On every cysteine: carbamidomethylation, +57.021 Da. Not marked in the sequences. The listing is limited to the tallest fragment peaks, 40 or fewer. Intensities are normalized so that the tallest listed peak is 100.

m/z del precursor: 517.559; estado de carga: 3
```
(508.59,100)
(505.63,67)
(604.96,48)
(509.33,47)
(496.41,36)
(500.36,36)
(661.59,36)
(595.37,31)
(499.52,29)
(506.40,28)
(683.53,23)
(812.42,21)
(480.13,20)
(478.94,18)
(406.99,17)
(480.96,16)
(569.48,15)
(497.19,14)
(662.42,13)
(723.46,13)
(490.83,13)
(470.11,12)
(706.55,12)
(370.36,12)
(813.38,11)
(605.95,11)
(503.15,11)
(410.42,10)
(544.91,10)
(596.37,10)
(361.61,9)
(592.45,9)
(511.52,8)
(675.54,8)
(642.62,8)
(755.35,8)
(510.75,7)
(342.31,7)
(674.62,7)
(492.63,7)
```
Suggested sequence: GKYNEM(ox)GCYDAVK (confidence 99%)
Modified residues: oxidation on M6
Molecular formula: C65H99N17O23S2
Calculated mass: 1549.6541 Da
Intensity explained: 23%
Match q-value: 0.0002
Precursor neutral mass: 1549.655 Da
Annotated peaks:
595.37 → y5
755.35 → y6
812.42 → y7
406.99 → y7 2+
480.13 → y8 2+
544.91 → y9 2+
683.53 → y11 2+
370.36 → b6 2+
478.94 → b8 2+
492.63 → y12-H2O 3+
596.37 → y5 M+1
813.38 → y7 M+1

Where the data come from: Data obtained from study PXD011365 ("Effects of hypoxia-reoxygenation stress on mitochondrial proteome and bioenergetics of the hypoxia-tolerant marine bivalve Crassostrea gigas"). The sample was sourced from Magallana gigas. Recorded for this sample: material: gill mitochondria; extract: phosphoprotein-enriched mitochondrial proteins. Digestion was done with trypsin. Fragment masses are of low resolution, good to about 0.5 m/z.